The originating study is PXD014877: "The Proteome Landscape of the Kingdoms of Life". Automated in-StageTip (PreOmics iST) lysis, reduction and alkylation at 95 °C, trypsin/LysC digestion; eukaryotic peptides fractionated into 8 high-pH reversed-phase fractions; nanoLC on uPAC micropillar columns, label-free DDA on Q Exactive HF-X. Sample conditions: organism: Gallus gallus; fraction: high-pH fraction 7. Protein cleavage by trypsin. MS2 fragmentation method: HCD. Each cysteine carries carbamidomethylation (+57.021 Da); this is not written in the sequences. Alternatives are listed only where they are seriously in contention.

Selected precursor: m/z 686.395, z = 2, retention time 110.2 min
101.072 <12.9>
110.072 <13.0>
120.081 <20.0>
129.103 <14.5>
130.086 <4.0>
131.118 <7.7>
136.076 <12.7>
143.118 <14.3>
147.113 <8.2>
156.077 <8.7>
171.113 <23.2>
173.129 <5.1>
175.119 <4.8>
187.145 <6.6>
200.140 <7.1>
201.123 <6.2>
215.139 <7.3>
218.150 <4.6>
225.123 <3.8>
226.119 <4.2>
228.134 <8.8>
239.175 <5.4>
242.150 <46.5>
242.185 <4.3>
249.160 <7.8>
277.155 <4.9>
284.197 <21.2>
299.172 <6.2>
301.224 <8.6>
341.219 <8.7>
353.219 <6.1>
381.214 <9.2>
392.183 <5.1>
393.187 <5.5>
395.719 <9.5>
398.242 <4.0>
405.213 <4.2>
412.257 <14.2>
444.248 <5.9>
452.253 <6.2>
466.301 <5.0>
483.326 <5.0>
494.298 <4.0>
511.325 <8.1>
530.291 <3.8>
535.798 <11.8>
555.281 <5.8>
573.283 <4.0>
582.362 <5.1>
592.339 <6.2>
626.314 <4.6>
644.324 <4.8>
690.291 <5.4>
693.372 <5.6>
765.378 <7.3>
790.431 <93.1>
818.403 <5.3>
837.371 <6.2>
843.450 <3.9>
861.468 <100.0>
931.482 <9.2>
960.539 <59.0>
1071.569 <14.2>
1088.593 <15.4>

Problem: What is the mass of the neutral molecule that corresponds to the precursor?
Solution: Neutral mass: 1370.775 Da; formula: (m/z − 1.00728) × 2.

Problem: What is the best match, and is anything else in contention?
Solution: GLLQVAPTSSSIAK (99%)

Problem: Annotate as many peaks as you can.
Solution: 101.072 imm Q | 129.103 y1-H2O | 130.086 y1-NH3 | 143.118 a2 | 147.113 y1 | 171.113 b2 | 200.140 y2-H2O | 201.123 y2-NH3 | 218.150 y2 | 228.134 internal QV | 242.150 internal LQ | 284.197 b3 | 299.172 internal QVA | 341.219 internal LQV | 395.719 y8(2+) | 412.257 b4 | 483.326 a5 | 494.298 b5-NH3 | 511.325 b5 | 535.798 y11-H2O(2+) | 582.362 b6 | 693.372 y7 | 790.431 y8 | 861.468 y9 | 960.539 y10 | 1071.569 y11-NH3 | 1088.593 y11

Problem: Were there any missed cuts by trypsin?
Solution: Zero.